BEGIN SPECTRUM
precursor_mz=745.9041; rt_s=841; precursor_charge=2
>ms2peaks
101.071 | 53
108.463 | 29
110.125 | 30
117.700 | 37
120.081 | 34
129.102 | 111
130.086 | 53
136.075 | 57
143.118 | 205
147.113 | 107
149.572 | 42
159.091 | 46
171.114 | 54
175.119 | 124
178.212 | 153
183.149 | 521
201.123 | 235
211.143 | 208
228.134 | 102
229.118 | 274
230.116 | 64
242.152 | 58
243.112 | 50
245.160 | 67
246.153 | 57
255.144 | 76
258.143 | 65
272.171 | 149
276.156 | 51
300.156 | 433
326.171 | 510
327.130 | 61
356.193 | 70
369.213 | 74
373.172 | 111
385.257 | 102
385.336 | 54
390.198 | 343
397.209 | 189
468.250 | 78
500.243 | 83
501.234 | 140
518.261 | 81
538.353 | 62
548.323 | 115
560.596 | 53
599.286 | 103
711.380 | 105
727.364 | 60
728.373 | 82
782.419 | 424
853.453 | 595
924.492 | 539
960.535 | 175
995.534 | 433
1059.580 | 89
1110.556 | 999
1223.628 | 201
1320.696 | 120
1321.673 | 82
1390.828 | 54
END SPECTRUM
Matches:
1. GIPLDAAAAYYLPR (0.99)
Molecular formula: C70H107N17O19
Theoretical neutral mass: 1489.7929 Da
Mass error: +0.5 ppm
Observed mass: 1489.794 Da
Order not fixed by the main ion series: G1-I2
Identified fragments:
175.12  y1
272.17  y2
385.26  y3
548.32  y4
711.38  y5
782.42  y6
853.45  y7
924.49  y8
995.53  y9
1110.56  y10
1223.63  y11
1320.70  y12
171.11  b2
255.14  y2-NH3
143.12  a2
183.15  IP-CO internal
201.12  LD-CO internal
211.14  IP internal
229.12  LD internal
300.16  LDA internal
326.17  PLD internal
397.21  PLDA internal
136.08  imm. Y

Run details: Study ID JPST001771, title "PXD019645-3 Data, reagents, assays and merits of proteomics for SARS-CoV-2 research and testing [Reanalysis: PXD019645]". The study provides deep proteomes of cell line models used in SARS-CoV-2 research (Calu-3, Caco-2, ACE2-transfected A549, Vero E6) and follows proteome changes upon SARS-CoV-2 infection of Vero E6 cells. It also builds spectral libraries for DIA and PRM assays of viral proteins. Sample details: material: cells. Digestion enzyme: trypsin. Spectra from Orbitrap Fusion Lumos.